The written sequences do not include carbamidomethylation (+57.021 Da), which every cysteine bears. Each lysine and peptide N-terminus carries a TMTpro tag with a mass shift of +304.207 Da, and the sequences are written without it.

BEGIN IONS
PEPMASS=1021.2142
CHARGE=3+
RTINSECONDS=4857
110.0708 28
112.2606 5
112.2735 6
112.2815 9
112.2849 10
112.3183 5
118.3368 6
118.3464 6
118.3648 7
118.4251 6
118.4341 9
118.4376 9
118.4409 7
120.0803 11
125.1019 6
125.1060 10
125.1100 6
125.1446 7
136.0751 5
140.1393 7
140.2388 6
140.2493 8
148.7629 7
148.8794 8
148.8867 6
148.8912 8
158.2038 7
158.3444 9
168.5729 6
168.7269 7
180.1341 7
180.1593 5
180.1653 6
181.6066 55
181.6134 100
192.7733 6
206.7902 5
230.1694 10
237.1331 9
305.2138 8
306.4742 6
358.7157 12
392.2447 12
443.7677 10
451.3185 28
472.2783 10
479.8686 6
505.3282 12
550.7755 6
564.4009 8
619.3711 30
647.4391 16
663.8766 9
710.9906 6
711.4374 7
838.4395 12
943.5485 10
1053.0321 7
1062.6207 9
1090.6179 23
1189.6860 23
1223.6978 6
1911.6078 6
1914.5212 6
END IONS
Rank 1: SINPLGGFVHYGEVTNDFVM[Oxidation]LK
Estimated probability: 0.99
PTMs: oxidation on M20; Chemical formula: C128[13C]14H219N29[15N]4O39S; Calculated mass: 3060.6240 Da; Intensity explained: 36%; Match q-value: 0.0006; From protein: Large ribosomal subunit protein uL3 (RPL3, P39023); Taxon: Homo sapiens; Order taken from the database: P4-G7, Y11-E13, V14-D17, F18-V19
Assignments:
* 619.3711 = b3
* 451.3185 = y1
* 110.0708 = imm. H
* 1090.6179 = b8
* 1189.6860 = b9
* 647.4391 = y3-CH4SO
* 505.3282 = b2
* 392.2447 = b1
* 838.4395 = b13^2+
* 120.0803 = imm. F
* 943.5485 = b7
* 663.8766 = b10^2+
* 1062.6207 = a8
* 305.2138 = tag ion
* 564.4009 = y2
* 711.4374 = y3
* 1053.0321 = b17^2+
* 1223.6978 = y8-CH4SO
* 136.0751 = imm. Y

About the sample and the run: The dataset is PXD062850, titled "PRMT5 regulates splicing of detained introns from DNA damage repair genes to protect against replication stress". Sample species: Homo sapiens. Recorded for this sample: material: Merkel cell carcinoma cells. enzyme=trypsin. Measured on Orbitrap Eclipse (HCD).